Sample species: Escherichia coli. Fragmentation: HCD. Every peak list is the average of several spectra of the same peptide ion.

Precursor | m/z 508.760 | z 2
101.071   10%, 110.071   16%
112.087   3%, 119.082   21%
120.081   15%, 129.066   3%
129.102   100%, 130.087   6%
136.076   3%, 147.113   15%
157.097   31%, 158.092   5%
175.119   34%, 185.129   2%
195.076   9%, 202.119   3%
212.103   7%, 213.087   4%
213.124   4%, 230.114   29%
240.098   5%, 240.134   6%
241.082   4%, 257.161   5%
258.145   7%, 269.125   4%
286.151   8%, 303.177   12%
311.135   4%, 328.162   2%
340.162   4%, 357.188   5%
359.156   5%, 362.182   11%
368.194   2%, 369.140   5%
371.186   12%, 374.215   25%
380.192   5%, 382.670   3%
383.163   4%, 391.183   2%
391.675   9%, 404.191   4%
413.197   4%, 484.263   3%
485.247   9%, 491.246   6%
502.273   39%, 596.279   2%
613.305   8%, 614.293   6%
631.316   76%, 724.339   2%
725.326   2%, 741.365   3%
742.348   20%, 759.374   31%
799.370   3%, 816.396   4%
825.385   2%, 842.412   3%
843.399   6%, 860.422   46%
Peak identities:
m/z 175.119: y1 +R
m/z 303.177: y2 +Q
m/z 374.215: y3 +A
m/z 502.273: y4 +Q
m/z 631.316: y5 +E
m/z 759.374: y6 +Q
m/z 380.192: y6^2+
m/z 860.422: y7 +T
m/z 157.097: b2 +GV
m/z 258.145: b3 +T
m/z 158.092: y1-NH3
m/z 286.151: y2-NH3
m/z 357.188: y3-NH3
m/z 484.263: y4-H2O
m/z 485.247: y4-NH3
m/z 613.305: y5-H2O
m/z 614.293: y5-NH3
m/z 741.365: y6-H2O
m/z 742.348: y6-NH3
m/z 371.186: y6-H2O^2+
m/z 843.399: y7-NH3
m/z 240.134: b3-H2O
m/z 368.194: b4-H2O
m/z 129.102: a2
m/z 202.119: internal TQ-CO
m/z 212.103: internal TQ-H2O
m/z 230.114: internal TQ
m/z 328.162: internal QAQ
m/z 359.156: internal TQE
m/z 101.071: Q immonium
m/z 112.087: R-NH3 immonium
Peptide call: GVTQEQAQR (confidence 0.99)
Intensity explained: 74%; Bond coverage: 7 of 8